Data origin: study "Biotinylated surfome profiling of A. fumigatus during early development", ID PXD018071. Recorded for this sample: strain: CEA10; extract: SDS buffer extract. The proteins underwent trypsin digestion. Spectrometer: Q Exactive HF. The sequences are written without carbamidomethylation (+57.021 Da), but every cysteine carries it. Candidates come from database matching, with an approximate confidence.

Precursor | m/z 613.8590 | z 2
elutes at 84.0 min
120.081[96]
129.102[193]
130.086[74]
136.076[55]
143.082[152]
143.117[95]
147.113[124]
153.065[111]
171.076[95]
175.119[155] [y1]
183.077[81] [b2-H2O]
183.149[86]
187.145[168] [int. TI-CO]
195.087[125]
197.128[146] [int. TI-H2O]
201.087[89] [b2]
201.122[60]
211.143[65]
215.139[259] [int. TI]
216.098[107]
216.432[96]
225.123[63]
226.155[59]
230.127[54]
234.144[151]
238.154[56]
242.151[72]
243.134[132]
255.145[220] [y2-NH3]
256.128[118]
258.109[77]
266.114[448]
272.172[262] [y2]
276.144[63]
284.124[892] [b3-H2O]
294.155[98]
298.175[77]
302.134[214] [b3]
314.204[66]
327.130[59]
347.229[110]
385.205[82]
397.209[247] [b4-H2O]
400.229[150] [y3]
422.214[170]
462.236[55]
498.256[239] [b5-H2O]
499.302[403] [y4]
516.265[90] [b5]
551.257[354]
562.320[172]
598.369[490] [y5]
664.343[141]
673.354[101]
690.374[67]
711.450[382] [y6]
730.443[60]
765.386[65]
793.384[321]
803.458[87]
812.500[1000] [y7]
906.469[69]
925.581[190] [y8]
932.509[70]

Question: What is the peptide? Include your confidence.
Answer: [Acetyl]-ASTITLVVQPR (secure, 99%)